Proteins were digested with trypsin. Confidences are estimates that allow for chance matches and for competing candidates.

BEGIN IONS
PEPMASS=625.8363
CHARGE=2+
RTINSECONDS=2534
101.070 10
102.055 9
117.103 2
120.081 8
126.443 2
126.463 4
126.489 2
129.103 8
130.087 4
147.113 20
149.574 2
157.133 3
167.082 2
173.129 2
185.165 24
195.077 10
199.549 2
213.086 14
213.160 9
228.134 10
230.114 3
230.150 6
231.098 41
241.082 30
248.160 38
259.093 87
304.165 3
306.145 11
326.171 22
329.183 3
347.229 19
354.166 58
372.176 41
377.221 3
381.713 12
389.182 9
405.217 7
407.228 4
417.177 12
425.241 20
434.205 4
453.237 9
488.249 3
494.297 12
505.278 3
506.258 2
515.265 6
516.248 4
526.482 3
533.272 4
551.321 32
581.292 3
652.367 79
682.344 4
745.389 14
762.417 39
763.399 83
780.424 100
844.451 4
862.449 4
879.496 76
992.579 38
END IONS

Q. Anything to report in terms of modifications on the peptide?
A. No modification to report.

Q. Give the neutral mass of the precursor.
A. It comes to 1249.658 Da, via (m/z − 1.00728) × 2.

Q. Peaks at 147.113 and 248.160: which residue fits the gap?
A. With a residue mass of 101.048, threonine (T) matches the gap of 101.047.

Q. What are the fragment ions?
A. y1 (147.113); y2 (248.160); y3 (347.229); y4 (494.297); y5 (551.321); y6 (652.367); y7 (780.424); y8 (879.496); y9 (992.579); b2 (259.093); b3 (372.176); y1-H2O (129.103); y1-NH3 (130.087); y2-H2O (230.150); y7-H2O (762.417); y7-NH3 (763.399); y7-H2O++ (381.713); b2-H2O (241.082); b3-H2O (354.166); b4-H2O (453.237); b5-H2O (581.292); b6-H2O (682.344); a1 (102.055); a2 (231.098); int LV-CO (185.165); int LV (213.160); int VQ (228.134); int QT (230.114); int GFV (304.165); int TGF (306.145); int VQT (329.183); int QTGF (434.205); immonium Q (101.070); immonium F (120.081)

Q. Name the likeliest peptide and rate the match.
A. EELVQTGFVTK [very strong, 99%]

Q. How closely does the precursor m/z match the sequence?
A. Against the calculated m/z of 625.8350, the error is +2.1 ppm.

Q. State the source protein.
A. 3,2-trans-enoyl-CoA isomerase (SMACR_06710, A0A8S8ZPV2), residues 229 to 239.